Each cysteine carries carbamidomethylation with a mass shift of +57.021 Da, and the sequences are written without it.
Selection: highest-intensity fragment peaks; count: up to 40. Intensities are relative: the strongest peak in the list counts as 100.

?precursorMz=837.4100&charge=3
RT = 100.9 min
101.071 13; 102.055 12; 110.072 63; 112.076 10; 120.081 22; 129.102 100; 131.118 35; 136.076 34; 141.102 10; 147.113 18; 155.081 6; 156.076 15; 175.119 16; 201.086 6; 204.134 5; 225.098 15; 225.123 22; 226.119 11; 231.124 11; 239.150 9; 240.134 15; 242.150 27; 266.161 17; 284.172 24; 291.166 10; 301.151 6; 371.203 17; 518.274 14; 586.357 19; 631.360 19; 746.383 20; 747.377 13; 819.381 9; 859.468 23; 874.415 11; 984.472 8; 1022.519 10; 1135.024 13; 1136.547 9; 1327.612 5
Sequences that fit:
- IQKGDSKKDDEENYLDLFSHK at M+1 (0.90)
Theoretical neutral mass: 2508.2132 Da | Bond coverage: 9 of 20 | Source protein: KH domain-containing, RNA-binding, signal transduction-associated protein 1 (KHDRBS1, Q07666) | Observed mass: 2509.208 Da (M+1 peak) | Stretches of unproven order: I1-Q2, K3-D5, S6-Y14
Peak identities: {"147.113": "y1", "284.172": "y2", "371.203": "y3", "518.274": "y4", "631.360": "y5", "746.383": "y6", "859.468": "y7", "984.472": "y16^2", "242.150": "b2", "129.102": "y1-H2O", "266.161": "y2-H2O", "225.123": "b2-NH3", "225.098": "SH internal", "301.151": "KGD internal", "101.071": "Imm-Q", "102.055": "Imm-E", "110.072": "Imm-H", "120.081": "Imm-F", "136.076": "Imm-Y"}

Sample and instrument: Sample source (organism): Homo sapiens. Recorded for this sample: material: peripheral blood mononuclear cells; treatment: untreated control; extract: nuclear proteins; method: Q Exactive LC-MS/MS. Peptides were produced with trypsin as the protease. Fragmentation: HCD.